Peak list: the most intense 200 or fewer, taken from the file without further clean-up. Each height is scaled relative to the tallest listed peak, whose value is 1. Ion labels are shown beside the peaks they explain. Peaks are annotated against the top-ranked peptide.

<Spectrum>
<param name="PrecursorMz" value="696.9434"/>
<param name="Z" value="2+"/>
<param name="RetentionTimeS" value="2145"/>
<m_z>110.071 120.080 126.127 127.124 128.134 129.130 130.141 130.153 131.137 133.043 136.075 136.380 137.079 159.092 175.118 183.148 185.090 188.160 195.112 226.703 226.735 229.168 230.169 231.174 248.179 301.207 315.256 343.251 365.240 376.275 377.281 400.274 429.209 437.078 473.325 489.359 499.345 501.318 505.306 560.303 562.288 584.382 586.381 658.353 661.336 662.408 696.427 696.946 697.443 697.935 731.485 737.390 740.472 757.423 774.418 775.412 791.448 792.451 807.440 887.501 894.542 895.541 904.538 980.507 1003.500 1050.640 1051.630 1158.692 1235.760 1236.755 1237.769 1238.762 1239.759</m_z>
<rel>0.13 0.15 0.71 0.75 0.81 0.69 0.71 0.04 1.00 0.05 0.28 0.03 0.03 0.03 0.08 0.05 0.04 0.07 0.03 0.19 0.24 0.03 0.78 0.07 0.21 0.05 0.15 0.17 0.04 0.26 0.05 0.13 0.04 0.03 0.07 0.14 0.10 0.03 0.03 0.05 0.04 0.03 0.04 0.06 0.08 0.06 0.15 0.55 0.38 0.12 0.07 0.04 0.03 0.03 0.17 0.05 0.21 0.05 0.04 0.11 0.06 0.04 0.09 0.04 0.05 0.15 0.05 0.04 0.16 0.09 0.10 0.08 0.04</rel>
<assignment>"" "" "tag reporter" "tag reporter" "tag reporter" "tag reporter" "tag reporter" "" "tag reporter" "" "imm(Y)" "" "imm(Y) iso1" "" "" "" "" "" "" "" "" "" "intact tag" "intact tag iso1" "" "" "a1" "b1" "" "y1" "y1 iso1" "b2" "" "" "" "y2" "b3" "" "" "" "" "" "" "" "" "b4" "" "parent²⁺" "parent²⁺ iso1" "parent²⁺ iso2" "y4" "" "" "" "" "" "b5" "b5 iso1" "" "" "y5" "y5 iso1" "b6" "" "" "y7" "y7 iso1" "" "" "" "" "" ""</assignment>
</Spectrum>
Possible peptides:
  (tmt)-IGVYEIIK(tmt), probability 0.99
Mods: a TMT 6/10/11-plex tag on the N-terminus and a TMT 6/10/11-plex tag on K8
Elemental formula: C61[13C]8H115N11[15N]2O16
Matched intensity: 73%
Bond coverage: 7 of 7
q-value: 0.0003
Neutral mass: 1391.872 Da

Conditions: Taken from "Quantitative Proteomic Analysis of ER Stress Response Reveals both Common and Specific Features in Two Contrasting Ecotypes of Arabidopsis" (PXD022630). The material is from Arabidopsis thaliana. The study compares the proteome response to endoplasmic reticulum stress, induced by tunicamycin, in seedlings of two Arabidopsis ecotypes (Col and Ler) differing in stress sensitivity, with a bzip28 bzip60 double mutant in the Col background as a further control. Untreated and treated seedlings were analysed in three biological replicates using TMT isobaric labelling, so each run holds a mix of conditions. Sample conditions: material: whole seedlings. Peptides were produced with trypsin as the protease. Fragmentation was carried out by HCD, with Q Exactive as the instrument.